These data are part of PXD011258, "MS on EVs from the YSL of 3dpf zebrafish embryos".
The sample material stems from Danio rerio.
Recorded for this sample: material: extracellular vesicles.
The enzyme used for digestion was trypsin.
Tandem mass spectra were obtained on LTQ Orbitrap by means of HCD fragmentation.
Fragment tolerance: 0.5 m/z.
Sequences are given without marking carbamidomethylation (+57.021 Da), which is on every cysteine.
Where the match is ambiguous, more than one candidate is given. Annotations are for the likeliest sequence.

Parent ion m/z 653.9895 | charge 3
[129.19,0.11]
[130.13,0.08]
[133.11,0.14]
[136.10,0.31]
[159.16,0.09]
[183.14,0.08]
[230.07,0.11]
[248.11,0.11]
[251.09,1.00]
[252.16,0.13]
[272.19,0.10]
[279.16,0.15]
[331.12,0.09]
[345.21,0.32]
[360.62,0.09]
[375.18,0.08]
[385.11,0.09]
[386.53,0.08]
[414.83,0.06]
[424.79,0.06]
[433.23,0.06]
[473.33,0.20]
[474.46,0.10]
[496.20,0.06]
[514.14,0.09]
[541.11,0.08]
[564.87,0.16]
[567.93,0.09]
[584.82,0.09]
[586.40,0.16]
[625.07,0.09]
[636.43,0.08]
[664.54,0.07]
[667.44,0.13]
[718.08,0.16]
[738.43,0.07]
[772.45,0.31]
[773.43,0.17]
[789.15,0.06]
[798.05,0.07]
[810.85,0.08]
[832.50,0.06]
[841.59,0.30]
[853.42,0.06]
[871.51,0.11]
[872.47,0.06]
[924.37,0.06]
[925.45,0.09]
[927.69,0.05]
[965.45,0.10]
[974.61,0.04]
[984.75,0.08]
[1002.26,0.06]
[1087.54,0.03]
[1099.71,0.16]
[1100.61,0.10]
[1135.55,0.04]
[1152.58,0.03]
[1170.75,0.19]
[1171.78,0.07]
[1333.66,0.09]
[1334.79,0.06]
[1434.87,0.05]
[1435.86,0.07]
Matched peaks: 248.11: y2 +TK | 345.21: y3 +P | 473.33: y4 +K | 586.40: y5 +I | 772.45: y6 +W | 871.51: y7 +V | 984.75: y8 +L | 1099.71: y9 +D | 1170.75: y10 +A | 1333.66: y11 +Y | 667.44: y11^2 | 1434.87: y12 +T | 718.08: y12^2 | 798.05: y13^2 +C | 841.59: y14^2 +S | 279.16: b2 +DY | 129.19: y1-H2O | 230.07: y2-H2O | 789.15: y13-H2O^2 | 832.50: y14-H2O^2 | 251.09: a2 | 136.10: immonium Y | 159.16: immonium W | 773.43: y6 iso1 | 872.47: y7 iso1 | 1100.61: y9 iso1 | 1171.78: y10 iso1 | 1334.79: y11 iso1
Top candidate: DYSCTYADLVWIKPTK
Posterior probability: 99%
Molecular formula: C90H134N20O27S
Intensity explained: 63%
Backbone bonds with an ion: 13 of 15
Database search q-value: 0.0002
Source protein: Titin isoform X1 (ttn.2, A0AC58GHF7)
Measured neutral mass: 1958.947 Da
Residues whose order the peaks leave open: D1-Y2, T15-K16